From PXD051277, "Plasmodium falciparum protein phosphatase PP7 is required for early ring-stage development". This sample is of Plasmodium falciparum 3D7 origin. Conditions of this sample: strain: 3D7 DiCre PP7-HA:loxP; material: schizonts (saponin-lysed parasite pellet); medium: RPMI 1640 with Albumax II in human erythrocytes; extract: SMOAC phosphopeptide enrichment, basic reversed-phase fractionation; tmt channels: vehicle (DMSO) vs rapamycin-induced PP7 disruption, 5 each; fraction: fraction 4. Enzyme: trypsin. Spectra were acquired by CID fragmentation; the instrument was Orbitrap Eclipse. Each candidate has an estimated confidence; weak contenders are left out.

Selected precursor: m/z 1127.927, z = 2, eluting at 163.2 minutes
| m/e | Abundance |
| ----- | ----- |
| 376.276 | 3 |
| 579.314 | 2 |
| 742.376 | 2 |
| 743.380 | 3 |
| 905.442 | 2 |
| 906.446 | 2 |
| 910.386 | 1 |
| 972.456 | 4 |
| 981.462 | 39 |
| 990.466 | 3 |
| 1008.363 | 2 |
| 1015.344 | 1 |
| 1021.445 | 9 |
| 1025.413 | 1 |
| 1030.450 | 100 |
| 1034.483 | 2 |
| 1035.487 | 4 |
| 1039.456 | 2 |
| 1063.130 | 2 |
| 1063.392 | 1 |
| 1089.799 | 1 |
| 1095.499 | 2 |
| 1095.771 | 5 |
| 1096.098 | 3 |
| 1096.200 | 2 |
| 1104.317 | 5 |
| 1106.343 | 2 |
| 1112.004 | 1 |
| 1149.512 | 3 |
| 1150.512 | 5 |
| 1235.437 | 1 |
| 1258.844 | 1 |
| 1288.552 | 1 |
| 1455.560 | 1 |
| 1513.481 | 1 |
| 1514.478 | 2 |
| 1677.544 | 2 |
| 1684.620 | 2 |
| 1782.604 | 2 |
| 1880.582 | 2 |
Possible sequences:
- (tmt)-WYYYEDS(ph)S(ph)S(ph)NDK(tmt), probability 0.75
- other, probability 0.25
Labelled peaks: [(376.28, "y1"), (1106.34, "y6"), (1513.48, "y9"), (579.31, "b2"), (742.38, "b3"), (905.44, "b4"), (1034.48, "b5"), (1149.51, "b6"), (1008.36, "y6-H3PO4"), (1514.48, "y9 13C")]